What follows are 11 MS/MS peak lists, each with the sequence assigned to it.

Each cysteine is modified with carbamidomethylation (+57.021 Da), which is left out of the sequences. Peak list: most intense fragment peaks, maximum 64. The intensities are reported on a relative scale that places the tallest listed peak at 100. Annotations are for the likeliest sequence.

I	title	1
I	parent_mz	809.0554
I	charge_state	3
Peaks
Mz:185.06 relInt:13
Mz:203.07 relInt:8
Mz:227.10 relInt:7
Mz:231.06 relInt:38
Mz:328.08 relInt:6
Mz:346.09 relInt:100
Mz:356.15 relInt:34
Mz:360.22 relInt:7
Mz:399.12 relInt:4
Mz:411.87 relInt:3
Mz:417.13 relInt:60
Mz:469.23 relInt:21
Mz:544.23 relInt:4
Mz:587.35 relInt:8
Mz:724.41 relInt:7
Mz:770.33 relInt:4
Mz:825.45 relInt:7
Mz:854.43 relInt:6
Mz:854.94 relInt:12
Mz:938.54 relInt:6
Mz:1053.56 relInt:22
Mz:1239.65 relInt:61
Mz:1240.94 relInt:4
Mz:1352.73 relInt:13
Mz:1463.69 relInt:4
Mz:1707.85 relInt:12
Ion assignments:
203.07 → a2
227.10 → int(PE)
231.06 → b2
328.08 → b3-H2O
346.09 → b3
356.15 → int(PEE)
360.22 → y3
399.12 → b4-H2O
417.13 → b4
469.23 → int(PEEI)
587.35 → y5
724.41 → y6
770.33 → int(PEEIWD)
825.45 → y7
854.43 → y14²⁺
938.54 → y8
1053.56 → y9
1239.65 → y10
1352.73 → y11
1707.85 → y14
Leading candidate: DDDAISTPEEIWDLTHNINVK (99%)
Precursor error: -0.1 ppm; Neutral mass: 2424.144 Da

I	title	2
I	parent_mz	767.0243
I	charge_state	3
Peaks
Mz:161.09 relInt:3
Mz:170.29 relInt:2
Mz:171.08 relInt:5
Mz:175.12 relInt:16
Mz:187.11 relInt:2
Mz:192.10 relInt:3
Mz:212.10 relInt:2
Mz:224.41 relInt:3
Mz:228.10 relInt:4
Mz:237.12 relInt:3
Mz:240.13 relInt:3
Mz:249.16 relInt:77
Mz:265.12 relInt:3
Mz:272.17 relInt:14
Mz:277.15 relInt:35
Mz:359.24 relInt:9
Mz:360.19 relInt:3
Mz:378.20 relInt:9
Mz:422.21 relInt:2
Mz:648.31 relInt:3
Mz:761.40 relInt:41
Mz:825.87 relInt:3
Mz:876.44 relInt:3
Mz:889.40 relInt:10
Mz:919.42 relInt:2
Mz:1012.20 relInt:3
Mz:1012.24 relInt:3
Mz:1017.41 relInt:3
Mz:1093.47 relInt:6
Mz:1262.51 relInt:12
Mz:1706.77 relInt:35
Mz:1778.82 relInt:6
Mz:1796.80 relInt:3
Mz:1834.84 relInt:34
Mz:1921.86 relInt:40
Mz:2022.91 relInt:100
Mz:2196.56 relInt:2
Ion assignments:
175.12 → y1
237.12 → int(YT-CO)
249.16 → a2
265.12 → int(YT)
277.15 → b2
359.24 → y3
360.19 → b3-H2O
378.20 → b3
648.31 → y5
761.40 → y6
889.40 → y16²⁺
1706.77 → y15
1834.84 → y17
1921.86 → y18
2022.91 → y19
Leading candidate: LYTSGAGSSANREEDLCEALR (99%)
Precursor error: -1.6 ppm; Neutral mass: 2298.051 Da

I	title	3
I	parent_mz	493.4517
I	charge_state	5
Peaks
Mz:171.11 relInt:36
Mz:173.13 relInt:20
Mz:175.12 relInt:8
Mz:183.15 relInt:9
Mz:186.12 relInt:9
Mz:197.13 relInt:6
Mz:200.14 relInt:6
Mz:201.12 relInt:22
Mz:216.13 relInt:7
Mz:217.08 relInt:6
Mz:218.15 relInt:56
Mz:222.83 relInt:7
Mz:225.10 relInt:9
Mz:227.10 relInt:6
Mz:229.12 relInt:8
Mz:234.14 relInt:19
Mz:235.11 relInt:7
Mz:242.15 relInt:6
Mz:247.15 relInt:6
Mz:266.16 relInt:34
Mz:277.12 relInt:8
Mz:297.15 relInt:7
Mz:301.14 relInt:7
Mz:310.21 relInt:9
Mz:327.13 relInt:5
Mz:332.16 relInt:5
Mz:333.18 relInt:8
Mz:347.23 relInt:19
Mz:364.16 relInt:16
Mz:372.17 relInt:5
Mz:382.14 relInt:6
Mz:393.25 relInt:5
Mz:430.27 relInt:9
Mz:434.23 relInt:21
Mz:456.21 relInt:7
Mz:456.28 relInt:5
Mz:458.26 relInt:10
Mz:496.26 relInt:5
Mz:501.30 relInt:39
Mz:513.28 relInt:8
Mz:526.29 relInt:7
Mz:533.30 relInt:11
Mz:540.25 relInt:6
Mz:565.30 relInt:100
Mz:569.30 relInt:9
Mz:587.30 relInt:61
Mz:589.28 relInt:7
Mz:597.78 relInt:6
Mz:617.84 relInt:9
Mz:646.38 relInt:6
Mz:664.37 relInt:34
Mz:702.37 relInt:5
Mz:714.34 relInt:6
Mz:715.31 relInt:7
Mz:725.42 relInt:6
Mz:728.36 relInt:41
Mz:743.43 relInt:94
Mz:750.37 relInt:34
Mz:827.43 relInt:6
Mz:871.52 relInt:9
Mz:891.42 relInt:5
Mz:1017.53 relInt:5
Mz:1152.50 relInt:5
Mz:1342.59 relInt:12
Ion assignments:
171.11 → b2
200.14 → y2-H2O
201.12 → y2-NH3
218.15 → y2
242.15 → b3
310.21 → int(PIV)
333.18 → y3
364.16 → int(PEH)
434.23 → y4
526.29 → int(PIVTD)
533.30 → y5
617.84 → y11²⁺
646.38 → y6
702.37 → y12-NH3²⁺
725.42 → y7-H2O
743.43 → y7
871.52 → y8
Leading candidate: VAAVESHFDSWPEHKPIVTDAK (90%)
Precursor error: -0.4 ppm; Neutral mass: 2462.222 Da

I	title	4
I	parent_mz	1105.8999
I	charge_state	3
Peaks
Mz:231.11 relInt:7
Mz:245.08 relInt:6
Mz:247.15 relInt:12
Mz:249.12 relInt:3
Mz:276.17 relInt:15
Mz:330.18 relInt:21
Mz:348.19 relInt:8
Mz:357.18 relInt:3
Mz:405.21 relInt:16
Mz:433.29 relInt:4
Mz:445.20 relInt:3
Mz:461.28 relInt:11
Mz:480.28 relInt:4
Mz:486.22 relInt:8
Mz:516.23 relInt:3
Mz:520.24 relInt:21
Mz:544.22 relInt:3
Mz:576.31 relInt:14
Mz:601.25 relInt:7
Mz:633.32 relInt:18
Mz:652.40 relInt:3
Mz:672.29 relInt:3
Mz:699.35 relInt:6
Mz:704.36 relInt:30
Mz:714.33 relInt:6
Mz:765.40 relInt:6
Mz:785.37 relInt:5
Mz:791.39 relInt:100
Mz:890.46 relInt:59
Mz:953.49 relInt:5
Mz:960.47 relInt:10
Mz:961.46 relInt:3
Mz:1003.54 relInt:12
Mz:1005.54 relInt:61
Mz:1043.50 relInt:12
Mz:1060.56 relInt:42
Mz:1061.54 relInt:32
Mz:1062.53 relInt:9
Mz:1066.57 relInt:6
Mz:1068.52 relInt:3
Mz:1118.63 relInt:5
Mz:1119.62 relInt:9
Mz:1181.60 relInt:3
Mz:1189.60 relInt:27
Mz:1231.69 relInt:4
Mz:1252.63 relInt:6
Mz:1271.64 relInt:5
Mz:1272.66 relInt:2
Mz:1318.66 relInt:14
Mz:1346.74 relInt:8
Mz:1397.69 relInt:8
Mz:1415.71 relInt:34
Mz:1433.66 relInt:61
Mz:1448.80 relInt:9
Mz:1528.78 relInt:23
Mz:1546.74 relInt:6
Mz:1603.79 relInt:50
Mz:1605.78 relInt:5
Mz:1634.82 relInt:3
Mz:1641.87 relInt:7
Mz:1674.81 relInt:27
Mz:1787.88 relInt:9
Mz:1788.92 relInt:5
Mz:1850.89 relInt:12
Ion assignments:
231.11 → b2-H2O
245.08 → int(DE)
249.12 → b2
276.17 → y2
330.18 → b3-H2O
348.19 → b3
357.18 → int(AGID)
405.21 → y3
461.28 → b4
486.22 → int(PTGET)
520.24 → y4
576.31 → b5
633.32 → y5
704.36 → y6
791.39 → y7
890.46 → y8
960.47 → b9
1003.54 → y9
1043.50 → b10-H2O
1060.56 → y10
1189.60 → y11
1271.64 → b12
1318.66 → y12
1397.69 → b14-H2O
1415.71 → b14
1433.66 → y13
1528.78 → b15
1546.74 → y14
1603.79 → y15
1641.87 → b16
1674.81 → y16
1787.88 → y17
Leading candidate: FTVIDPTGETPLSGIIAGIDEEGLVSALDETR (99%)
Precursor error: +0.3 ppm; Neutral mass: 3314.678 Da

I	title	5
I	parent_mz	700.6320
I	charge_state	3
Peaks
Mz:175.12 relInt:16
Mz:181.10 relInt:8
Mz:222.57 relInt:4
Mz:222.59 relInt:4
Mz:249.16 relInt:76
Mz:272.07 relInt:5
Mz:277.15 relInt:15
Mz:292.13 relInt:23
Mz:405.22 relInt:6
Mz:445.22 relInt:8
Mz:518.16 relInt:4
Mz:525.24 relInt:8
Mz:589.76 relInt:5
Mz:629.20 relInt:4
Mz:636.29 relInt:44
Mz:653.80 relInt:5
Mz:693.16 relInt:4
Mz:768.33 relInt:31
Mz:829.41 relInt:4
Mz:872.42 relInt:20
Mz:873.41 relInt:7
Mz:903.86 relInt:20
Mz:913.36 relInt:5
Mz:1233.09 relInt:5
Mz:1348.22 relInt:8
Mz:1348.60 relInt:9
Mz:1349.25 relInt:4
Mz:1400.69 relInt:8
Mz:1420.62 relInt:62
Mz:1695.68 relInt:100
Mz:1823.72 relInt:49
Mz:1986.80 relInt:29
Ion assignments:
175.12 → y1
249.16 → a2
277.15 → b2
292.13 → int(YQ)
405.22 → b3
445.22 → y7²⁺
525.24 → y8²⁺
589.76 → y9²⁺
636.29 → y5
768.33 → y12²⁺
872.42 → y7-NH3
903.86 → y14-NH3²⁺
1420.62 → y11
1695.68 → y13
1823.72 → y14
1986.80 → y15
Leading candidate: IYQCDNQECPRPGCFR (99%)
Precursor error: -1.4 ppm; Neutral mass: 2098.874 Da

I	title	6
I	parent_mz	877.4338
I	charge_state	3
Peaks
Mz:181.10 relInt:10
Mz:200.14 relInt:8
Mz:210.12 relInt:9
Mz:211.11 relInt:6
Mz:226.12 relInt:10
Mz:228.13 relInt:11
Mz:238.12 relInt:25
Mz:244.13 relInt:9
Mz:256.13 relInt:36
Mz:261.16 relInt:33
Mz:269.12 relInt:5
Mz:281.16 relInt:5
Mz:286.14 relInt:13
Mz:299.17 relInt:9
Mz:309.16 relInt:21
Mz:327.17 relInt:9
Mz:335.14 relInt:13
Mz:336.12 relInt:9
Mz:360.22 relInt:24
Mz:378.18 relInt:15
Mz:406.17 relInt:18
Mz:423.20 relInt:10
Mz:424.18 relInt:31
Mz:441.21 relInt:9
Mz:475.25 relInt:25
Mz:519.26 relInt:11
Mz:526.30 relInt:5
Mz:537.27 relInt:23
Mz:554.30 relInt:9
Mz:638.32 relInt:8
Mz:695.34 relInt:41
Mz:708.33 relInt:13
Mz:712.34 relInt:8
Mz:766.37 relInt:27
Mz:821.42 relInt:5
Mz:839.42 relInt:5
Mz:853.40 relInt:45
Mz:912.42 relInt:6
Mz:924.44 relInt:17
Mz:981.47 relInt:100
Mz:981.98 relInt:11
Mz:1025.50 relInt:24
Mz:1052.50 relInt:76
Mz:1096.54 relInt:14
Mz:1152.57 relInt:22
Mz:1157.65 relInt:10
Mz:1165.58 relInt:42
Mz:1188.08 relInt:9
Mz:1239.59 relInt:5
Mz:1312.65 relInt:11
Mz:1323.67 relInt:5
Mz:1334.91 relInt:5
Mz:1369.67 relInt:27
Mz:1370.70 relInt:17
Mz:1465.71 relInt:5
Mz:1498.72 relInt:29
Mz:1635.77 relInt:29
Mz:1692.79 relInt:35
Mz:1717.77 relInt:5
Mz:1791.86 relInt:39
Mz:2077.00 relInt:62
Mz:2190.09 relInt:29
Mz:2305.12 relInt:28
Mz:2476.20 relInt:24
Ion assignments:
228.13 → a3
238.12 → b3-H2O
244.13 → y2-NH3
256.13 → b3
261.16 → y2
286.14 → int(DAV)
299.17 → a4
309.16 → b4-H2O
327.17 → b4
336.12 → int(GYD)
360.22 → y3
423.20 → b5-H2O
424.18 → b5-NH3
441.21 → b5
475.25 → y4
526.30 → a6
537.27 → b6-NH3
554.30 → b6
638.32 → y5
695.34 → y6
766.37 → y7
821.42 → b9-H2O
839.42 → b9
853.40 → y8
924.44 → y9
981.47 → y10
1052.50 → y11
1152.57 → y23²⁺
1165.58 → y12
1188.08 → y24²⁺
1312.65 → y13
1369.67 → y14
1465.71 → b15
1498.72 → y15
1635.77 → y16
1692.79 → y17
1791.86 → y18
2077.00 → y21
2190.09 → y22
2476.20 → y25
Leading candidate: GPTANIDAVVGHEGFLAGASAGYDVNK (99%)
Precursor error: +0.9 ppm; Neutral mass: 2629.280 Da

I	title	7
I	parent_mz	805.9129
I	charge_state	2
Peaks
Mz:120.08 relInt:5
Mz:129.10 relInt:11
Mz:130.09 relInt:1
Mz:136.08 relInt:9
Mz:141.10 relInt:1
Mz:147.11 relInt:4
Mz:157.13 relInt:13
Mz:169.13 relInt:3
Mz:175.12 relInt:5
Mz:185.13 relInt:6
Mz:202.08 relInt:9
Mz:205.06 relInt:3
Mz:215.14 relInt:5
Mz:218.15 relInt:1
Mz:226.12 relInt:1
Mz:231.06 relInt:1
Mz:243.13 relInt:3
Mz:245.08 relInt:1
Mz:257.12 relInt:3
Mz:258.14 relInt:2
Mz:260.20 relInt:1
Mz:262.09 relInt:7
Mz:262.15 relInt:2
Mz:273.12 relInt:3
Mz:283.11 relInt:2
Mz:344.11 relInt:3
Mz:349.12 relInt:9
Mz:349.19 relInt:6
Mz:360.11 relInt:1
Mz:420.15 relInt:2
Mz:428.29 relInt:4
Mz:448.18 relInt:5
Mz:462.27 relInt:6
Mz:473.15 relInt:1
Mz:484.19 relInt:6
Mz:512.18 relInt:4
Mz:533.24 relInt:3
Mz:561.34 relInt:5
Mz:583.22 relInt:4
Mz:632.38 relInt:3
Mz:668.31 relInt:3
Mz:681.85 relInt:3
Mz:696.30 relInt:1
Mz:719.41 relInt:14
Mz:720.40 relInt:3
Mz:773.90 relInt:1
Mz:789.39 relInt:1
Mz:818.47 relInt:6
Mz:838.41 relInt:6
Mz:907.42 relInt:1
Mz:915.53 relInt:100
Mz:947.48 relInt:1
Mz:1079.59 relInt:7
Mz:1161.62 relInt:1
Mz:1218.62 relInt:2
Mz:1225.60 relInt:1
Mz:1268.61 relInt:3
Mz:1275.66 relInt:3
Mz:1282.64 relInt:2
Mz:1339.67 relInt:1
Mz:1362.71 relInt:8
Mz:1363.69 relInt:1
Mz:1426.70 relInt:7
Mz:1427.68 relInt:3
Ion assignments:
136.08 → immonium Y
157.13 → a2
175.12 → y1
185.13 → b2
202.08 → int(SGG)
205.06 → int(GM[Oxidation])
258.14 → int(ISG)
262.09 → int(GGM[Oxidation])
262.15 → y2
349.12 → int(SGGM[Oxidation])
349.19 → y3
462.27 → y4
533.24 → b6
561.34 → y5
632.38 → y6
668.31 → a7
696.30 → b7
719.41 → y7
818.47 → y8
915.53 → y9
1161.62 → y11-CH4SO
1282.64 → y12
1339.67 → y13
1362.71 → y14-CH4SO
1426.70 → y14
Leading candidate: AISGGM[Oxidation]YPVSAVLSSR (99%)
Precursor error: -1.3 ppm; Neutral mass: 1609.811 Da

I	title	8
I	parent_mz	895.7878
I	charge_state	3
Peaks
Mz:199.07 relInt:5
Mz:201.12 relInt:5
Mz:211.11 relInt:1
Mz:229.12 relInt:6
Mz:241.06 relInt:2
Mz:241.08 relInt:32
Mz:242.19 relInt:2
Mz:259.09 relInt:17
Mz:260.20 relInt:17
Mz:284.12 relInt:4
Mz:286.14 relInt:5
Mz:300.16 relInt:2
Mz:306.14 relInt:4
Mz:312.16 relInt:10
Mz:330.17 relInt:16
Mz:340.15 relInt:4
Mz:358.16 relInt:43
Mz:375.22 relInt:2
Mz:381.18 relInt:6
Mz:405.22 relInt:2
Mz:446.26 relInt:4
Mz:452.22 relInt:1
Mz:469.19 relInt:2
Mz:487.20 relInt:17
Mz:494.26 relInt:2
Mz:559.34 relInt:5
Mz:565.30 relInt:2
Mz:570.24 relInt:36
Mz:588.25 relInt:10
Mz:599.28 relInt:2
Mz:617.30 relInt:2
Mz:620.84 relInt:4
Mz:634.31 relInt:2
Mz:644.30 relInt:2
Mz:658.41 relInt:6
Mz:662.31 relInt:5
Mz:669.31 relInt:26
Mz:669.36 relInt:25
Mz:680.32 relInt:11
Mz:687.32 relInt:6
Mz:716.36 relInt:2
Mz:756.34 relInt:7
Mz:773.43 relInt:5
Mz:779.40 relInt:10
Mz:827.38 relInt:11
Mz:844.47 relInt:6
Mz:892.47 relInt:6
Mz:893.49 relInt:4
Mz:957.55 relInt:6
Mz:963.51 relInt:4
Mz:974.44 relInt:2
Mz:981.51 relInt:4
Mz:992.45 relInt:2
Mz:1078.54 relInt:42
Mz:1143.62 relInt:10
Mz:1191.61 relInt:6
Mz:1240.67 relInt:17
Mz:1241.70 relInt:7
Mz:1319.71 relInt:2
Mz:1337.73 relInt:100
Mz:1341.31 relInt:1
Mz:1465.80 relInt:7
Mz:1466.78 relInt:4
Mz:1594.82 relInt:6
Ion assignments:
201.12 → int(TV)
211.11 → int(EV-H2O)
229.12 → int(EV)
241.08 → b2-H2O
242.19 → y2-H2O
259.09 → b2
260.20 → y2
284.12 → int(PGE)
286.14 → int(VEG)
300.16 → int(GEL)
306.14 → int(SAF)
330.17 → a3
340.15 → b3-H2O
358.16 → b3
375.22 → y3
381.18 → int(PPGE)
446.26 → y4
469.19 → b4-H2O
487.20 → b4
494.26 → int(PPGEL)
559.34 → y5
570.24 → b5-H2O
588.25 → b5
620.84 → y12²⁺
658.41 → y6
669.31 → b6-H2O
669.36 → y13²⁺
687.32 → b6
756.34 → b7-H2O
773.43 → y7
827.38 → b8-H2O
844.47 → y8
957.55 → y9
974.44 → b9-H2O
992.45 → b9
1143.62 → y11
1240.67 → y12
1319.71 → y13-H2O
1337.73 → y13
1465.80 → y15
1594.82 → y16
Leading candidate: [Acetyl]-SEVETVSAFVEGAPPGELADVIADIK (99%)
Precursor error: -0.6 ppm; Neutral mass: 2684.342 Da

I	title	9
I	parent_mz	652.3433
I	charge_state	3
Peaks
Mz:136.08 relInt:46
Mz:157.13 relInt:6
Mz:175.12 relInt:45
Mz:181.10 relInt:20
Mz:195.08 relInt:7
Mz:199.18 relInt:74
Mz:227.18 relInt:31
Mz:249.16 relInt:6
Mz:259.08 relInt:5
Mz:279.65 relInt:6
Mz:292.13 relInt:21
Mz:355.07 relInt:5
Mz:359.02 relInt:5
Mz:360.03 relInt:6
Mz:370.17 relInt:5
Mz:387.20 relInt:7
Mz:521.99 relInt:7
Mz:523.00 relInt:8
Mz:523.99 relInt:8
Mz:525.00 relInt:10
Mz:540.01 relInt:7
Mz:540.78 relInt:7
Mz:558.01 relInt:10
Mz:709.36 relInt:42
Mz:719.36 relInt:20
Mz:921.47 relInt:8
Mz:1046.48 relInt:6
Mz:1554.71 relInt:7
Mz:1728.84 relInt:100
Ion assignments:
136.08 → immonium Y
175.12 → y1
199.18 → a2
227.18 → b2
292.13 → int(YQ)
370.17 → y3-NH3
387.20 → y3
540.78 → y9²⁺
709.36 → y6
719.36 → y12²⁺
921.47 → y15²⁺
1728.84 → y14
Leading candidate: IIYQQQTSQRPPQPDR (90%)
Precursor error: +3.1 ppm; Neutral mass: 1954.008 Da

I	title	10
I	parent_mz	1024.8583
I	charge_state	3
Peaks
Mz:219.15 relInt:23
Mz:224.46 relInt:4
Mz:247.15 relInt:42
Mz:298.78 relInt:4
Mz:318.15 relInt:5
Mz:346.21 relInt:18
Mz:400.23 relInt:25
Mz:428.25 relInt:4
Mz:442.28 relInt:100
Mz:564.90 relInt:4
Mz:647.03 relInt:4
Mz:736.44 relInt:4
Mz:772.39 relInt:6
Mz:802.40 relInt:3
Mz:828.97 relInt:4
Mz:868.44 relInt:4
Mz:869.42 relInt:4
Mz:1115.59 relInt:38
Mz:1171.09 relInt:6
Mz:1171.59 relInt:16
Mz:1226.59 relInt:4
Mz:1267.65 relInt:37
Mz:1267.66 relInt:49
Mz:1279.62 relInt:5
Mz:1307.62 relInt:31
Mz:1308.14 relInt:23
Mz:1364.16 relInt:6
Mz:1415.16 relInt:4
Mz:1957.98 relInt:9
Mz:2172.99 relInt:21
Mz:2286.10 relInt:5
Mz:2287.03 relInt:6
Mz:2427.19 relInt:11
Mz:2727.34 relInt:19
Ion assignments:
219.15 → a2
247.15 → b2
346.21 → b3
442.28 → y4
772.39 → y8
1115.59 → y11
1171.09 → y22²⁺
1957.98 → b18
2727.34 → y26
Leading candidate: VFVLGESGIEDELRAENVPFVGGTDPGLR (90%)
Precursor error: -1.1 ppm; Neutral mass: 3071.553 Da

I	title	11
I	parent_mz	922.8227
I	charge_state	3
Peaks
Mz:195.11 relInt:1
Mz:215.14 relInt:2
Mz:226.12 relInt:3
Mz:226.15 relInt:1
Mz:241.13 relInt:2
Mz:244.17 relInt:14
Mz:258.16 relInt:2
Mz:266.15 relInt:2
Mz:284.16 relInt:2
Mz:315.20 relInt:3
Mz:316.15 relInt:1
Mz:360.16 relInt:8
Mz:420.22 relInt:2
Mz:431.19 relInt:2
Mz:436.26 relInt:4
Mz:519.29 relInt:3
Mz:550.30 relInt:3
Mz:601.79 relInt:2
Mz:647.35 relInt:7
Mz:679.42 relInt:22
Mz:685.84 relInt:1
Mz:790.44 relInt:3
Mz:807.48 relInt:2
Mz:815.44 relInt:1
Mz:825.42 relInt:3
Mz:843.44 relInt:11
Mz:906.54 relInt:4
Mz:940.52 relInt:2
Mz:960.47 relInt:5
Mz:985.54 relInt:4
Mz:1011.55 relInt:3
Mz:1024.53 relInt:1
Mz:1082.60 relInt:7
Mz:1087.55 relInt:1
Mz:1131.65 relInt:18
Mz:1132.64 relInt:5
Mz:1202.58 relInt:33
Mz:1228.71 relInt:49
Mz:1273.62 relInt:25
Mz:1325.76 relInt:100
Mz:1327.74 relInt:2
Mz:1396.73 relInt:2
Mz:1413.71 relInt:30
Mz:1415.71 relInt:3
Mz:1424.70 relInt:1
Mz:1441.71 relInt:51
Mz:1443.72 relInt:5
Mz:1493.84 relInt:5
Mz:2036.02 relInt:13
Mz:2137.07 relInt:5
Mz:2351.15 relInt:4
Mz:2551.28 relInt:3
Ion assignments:
195.11 → int(PP)
226.12 → int(PQ)
226.15 → y2-H2O
241.13 → b2-NH3
244.17 → y2
258.16 → b2
266.15 → int(PAP)
315.20 → y3
360.16 → int(PFD)
420.22 → int(PPPQ)
431.19 → int(PFDA)
519.29 → int(PPPQV)
550.30 → int(PPQVQ)
601.79 → b12²⁺
647.35 → int(PPPQVQ)
679.42 → y7
685.84 → b14²⁺
790.44 → y8-NH3
807.48 → y8
815.44 → a9
825.42 → b9-H2O
843.44 → b9
906.54 → y9
1087.55 → b11
1131.65 → y11
1202.58 → b12
1228.71 → y12
1273.62 → b13
1325.76 → y13
1413.71 → a15
1441.71 → b15
1493.84 → y15
Leading candidate: TRPAATTGSPFDAPAPPPQVQPPVAAPK (99%)
Precursor error: -1.4 ppm; Neutral mass: 2765.446 Da

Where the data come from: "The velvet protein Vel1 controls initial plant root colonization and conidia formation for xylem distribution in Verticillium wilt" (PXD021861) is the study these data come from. The origin of the sample is Verticillium dahliae JR2. The study characterises the four velvet proteins of the plant-pathogenic fungus Verticillium dahliae (Vel1, Vel2, Vel3, Vos1) in development, secondary metabolism and tomato infection. For the proteomics part, GFP-tagged velvet proteins were affinity-purified from vegetative mycelium with GFP-Trap beads and compared with free GFP and wild-type controls to find interaction partners. Cleavage enzyme: trypsin. Which instrument? Q Exactive HF. Multiply charged fragments may be listed at their singly charged m/z, since the data were charge-deconvoluted.